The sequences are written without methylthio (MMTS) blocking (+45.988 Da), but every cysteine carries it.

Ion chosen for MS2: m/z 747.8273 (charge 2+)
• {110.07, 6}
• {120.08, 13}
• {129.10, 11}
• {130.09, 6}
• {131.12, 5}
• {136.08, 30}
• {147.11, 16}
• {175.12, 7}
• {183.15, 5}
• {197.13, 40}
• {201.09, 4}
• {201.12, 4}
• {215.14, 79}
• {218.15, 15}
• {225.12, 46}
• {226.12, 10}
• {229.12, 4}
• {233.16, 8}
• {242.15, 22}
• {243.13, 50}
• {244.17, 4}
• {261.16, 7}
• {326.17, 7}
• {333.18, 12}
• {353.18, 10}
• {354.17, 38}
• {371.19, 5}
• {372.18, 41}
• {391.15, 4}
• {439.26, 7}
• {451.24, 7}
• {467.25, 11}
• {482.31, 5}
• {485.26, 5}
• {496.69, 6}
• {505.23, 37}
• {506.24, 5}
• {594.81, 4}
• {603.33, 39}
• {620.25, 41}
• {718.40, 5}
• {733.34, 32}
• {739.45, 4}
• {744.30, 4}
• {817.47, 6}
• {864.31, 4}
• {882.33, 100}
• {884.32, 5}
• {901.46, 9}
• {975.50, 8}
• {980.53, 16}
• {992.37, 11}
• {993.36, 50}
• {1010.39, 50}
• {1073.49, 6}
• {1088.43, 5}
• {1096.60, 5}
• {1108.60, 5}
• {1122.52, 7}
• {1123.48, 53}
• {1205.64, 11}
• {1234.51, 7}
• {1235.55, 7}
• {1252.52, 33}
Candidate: ELELQCLDGDDAK - 99%
Formula: C60H99N15O25S2; Bond coverage: 10 of 12; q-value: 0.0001; Residues whose order the peaks leave open: E1-L2, G9-D10
Peaks accounted for: 147.11 y1, 218.15 y2, 333.18 y3, 505.23 y5, 620.25 y6, 733.34 y7, 882.33 y8, 1010.39 y9, 1123.48 y10, 1252.52 y11, 243.13 b2, 372.18 b3, 485.26 b4, 129.10 y1-H2O, 130.09 y1-NH3, 201.12 y2-NH3, 993.36 y9-NH3, 496.69 y9-H2O++, 1234.51 y11-H2O, 225.12 b2-H2O, 354.17 b3-H2O, 467.25 b4-H2O, 215.14 a2, 229.12 LD internal, 242.15 LQ internal, 353.18 ELQ-H2O internal, 371.19 ELQ internal, 391.15 LQC internal

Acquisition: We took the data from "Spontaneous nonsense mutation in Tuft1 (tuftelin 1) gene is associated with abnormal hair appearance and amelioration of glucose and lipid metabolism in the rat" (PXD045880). Sample species: Rattus norvegicus. Experimental condition: strain: BXH6 recombinant inbred; material: liver; genotype: Tuft1 nonsense mutant. Digestion of the proteins employed trypsin. Instrument and fragmentation method: Orbitrap Exploris 480, HCD.